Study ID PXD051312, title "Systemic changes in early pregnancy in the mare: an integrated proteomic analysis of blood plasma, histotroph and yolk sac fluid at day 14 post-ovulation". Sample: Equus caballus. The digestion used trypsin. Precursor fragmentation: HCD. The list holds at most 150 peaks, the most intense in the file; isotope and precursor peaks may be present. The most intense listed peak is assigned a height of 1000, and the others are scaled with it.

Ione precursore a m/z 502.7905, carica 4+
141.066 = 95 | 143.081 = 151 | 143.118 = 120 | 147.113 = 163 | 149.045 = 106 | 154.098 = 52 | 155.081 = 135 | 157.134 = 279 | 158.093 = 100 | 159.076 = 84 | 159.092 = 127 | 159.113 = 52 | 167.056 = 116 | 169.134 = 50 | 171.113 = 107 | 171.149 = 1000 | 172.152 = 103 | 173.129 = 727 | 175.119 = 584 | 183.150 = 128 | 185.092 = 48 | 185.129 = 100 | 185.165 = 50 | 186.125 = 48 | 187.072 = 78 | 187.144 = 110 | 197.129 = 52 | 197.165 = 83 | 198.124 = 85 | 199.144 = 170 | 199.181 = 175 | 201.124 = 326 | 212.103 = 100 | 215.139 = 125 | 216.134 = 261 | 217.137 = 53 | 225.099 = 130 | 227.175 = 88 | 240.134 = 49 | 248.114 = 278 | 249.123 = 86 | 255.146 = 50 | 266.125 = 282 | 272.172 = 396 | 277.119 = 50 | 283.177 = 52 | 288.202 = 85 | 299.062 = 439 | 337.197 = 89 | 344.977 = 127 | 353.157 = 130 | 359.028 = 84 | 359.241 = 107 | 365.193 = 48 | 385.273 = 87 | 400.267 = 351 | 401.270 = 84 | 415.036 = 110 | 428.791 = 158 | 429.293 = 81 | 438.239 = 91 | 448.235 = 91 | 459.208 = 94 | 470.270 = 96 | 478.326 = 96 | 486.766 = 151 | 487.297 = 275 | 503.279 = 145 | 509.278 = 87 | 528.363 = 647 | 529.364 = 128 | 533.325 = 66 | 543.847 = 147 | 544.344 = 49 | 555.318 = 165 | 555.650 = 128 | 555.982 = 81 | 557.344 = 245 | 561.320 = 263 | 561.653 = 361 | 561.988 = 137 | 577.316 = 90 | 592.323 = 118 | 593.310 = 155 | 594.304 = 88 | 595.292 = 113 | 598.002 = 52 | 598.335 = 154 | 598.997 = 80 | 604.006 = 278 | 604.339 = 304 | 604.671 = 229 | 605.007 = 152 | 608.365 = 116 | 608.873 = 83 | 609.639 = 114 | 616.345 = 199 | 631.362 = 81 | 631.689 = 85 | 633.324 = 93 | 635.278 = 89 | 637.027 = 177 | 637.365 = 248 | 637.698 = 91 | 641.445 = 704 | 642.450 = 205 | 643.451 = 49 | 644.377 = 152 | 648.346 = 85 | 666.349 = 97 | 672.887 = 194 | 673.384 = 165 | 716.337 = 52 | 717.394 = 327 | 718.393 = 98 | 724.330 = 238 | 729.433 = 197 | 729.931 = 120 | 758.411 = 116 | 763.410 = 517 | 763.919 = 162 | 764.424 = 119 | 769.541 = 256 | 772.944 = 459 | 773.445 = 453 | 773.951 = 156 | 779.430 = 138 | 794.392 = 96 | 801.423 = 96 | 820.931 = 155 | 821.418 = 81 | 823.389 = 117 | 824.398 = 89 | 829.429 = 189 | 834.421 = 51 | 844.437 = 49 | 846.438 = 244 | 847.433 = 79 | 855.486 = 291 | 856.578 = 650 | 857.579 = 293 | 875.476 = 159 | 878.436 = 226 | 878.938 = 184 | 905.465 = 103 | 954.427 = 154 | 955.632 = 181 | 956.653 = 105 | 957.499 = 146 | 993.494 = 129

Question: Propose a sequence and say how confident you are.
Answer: VVGAHSLEEMVSKLKKPR, 0.99

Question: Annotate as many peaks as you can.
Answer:
  158.093 y(1)-NH3
  171.149 a(2)
  172.152 a(2) 13C
  175.119 y(1)
  199.144 b(2)
  255.146 y(2)-NH3
  266.125 int GAH
  272.172 y(2)
  353.157 int GAHS
  365.193 int VGAH
  385.273 y(6) 2+
  400.267 y(3)
  401.270 y(3) 13C
  428.791 y(7) 2+
  429.293 y(7) 2+ 13C
  459.208 int SLEE
  478.326 y(8) 2+
  528.363 y(4)
  529.364 y(4) 13C
  543.847 y(9) 2+
  544.344 y(9) 2+ 13C
  561.320 y(14) 3+
  561.653 y(14) 3+ 13C
  561.988 y(14) 3+ 13C2
  604.006 y(16) 3+
  604.339 y(16) 3+ 13C
  604.671 y(16) 3+ 13C2
  605.007 y(16) 3+ 13C3
  608.365 y(10) 2+
  637.027 y(17) 3+
  637.365 y(17) 3+ 13C
  637.698 y(17) 3+ 13C2
  641.445 y(5)
  642.450 y(5) 13C
  643.451 y(5) 13C2
  672.887 y(11) 2+
  673.384 y(11) 2+ 13C
  729.433 y(12) 2+
  729.931 y(12) 2+ 13C
  769.541 y(6)
  772.944 y(13) 2+
  773.445 y(13) 2+ 13C
  773.951 y(13) 2+ 13C2
  856.578 y(7)
  857.579 y(7) 13C
  955.632 y(8)